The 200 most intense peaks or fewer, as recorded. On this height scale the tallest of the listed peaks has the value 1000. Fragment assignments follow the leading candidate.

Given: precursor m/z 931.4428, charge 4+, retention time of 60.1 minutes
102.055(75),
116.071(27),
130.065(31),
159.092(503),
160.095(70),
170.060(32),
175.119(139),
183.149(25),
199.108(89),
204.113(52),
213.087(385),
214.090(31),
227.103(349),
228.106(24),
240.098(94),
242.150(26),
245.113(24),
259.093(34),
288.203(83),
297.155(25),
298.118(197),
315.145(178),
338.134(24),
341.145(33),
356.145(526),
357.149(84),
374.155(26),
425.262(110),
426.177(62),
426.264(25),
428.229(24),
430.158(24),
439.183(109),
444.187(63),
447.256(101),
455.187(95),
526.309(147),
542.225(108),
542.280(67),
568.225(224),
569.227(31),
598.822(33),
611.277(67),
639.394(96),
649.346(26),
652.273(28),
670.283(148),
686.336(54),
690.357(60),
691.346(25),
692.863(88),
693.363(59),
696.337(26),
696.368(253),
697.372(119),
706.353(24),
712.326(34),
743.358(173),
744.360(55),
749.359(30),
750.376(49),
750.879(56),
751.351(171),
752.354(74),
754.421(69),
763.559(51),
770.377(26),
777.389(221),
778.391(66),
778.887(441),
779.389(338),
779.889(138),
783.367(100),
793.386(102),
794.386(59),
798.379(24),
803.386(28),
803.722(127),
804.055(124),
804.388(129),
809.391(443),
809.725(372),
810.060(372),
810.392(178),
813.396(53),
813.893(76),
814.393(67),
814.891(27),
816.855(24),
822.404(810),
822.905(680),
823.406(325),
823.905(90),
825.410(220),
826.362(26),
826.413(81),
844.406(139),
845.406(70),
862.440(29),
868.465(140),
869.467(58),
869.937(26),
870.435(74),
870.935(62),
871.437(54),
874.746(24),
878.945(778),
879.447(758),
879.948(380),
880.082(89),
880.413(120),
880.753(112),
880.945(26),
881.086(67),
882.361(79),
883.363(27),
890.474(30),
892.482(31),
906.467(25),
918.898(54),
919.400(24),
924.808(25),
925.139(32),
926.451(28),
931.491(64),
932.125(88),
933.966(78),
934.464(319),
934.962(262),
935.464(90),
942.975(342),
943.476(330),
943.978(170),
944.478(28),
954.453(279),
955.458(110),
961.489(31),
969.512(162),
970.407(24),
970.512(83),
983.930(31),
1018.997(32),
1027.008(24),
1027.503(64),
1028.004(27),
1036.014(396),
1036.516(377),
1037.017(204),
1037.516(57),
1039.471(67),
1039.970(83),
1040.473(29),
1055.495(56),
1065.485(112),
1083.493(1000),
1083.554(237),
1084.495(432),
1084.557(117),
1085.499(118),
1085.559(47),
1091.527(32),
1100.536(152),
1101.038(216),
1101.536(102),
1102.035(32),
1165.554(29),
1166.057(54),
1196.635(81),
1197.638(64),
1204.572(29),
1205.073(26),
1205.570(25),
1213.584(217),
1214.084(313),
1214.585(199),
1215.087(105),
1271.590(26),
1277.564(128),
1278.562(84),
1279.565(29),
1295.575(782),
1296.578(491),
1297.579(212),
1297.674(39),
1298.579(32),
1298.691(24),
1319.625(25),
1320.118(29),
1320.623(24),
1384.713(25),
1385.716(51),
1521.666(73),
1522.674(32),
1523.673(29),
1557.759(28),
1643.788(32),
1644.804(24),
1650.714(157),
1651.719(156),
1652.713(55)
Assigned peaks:
102.055	imm. E
159.092	imm. W
160.095	imm. W iso1
175.119	y1
199.108	internal-EP-CO
213.087	internal-PD
214.090	internal-PD iso1
227.103	internal-EP
228.106	internal-EP iso1
242.150	internal-QL
259.093	internal-EE
288.203	y2
315.145	internal-WQ
338.134	internal-EEP-H2O
356.145	internal-EEP
357.149	internal-EEP iso1
425.262	y3
426.177	internal-EWQ-H2O
426.264	y3 iso1
428.229	internal-WQL
439.183	internal-EPDP
444.187	internal-EWQ
526.309	y4
542.225	internal-PEEW
542.280	y9++
568.225	internal-PDPEE
569.227	internal-PDPEE iso1
598.822	y10++
639.394	y5
649.346	y11++
670.283	internal-PEEWQ
692.863	y12++
693.363	y12++ iso1
750.376	y13++
750.879	y13++ iso1
754.421	y6
770.377	y14-NH3++
778.887	y14++
779.389	y14++ iso1
779.889	y14++ iso2
783.367	internal-PEEWQL
809.391	y21+++
809.725	y21+++ iso1
810.060	y21+++ iso2
810.392	y21+++ iso3
813.396	y15-H2O++
813.893	y15-NH3++
814.393	y15-NH3++ iso1
814.891	y15-NH3++ iso2
822.404	y15++
822.905	y15++ iso1
823.406	y15++ iso2
823.905	y15++ iso3
868.465	y7
869.467	y7 iso1
869.937	y16-H2O++
870.435	y16-NH3++
870.935	y16-NH3++ iso1
871.437	y16-NH3++ iso2
878.945	y16++
879.447	y16++ iso1
879.948	y16++ iso2
880.082	y23+++
880.413	y23+++ iso1
880.753	y23+++ iso2
881.086	y23+++ iso3
933.966	y17-H2O++
934.464	y17-NH3++
934.962	y17-NH3++ iso1
935.464	y17-NH3++ iso2
942.975	y17++
943.476	y17++ iso1
943.978	y17++ iso2
944.478	y17++ iso3
969.512	y8
970.512	y8 iso1
1027.008	y18-H2O++
1027.503	y18-NH3++
1028.004	y18-NH3++ iso1
1036.014	y18++
1036.516	y18++ iso1
1037.017	y18++ iso2
1037.516	y18++ iso3
1083.554	y9
1084.557	y9 iso1
1085.559	y9 iso2
1091.527	y19-H2O++
1100.536	y19++
1101.038	y19++ iso1
1101.536	y19++ iso2
1102.035	y19++ iso3
1196.635	y10
1197.638	y10 iso1
1213.584	y21++
1214.084	y21++ iso1
1214.585	y21++ iso2
1215.087	y21++ iso3
1297.674	y11
1319.625	y23++
1320.118	y23++ iso1
1320.623	y23++ iso2
1384.713	y12
1385.716	y12 iso1
1643.788	y15
1644.804	y15 iso1
Top hit: ADIRIKEEEPDPEEWQLSGDSTLNTNDLTHLR picked at isotope +1
Confidence in the match: medium, 80%
Could also be: ADIR[Deamidated]IKEEEPDPEEWQLSGDSTLNTNDLTHLR (very low, 10%)
Species: Homo sapiens
Observed mass: 3721.742 Da (M+1 peak)

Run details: Origin (species): Homo sapiens. The sample: strain: U2OS; material: cells; extract: SUMO-modified peptides enriched; method: Q Exactive HF, fractionated; fraction: fraction 3. Fragmentation mode: HCD.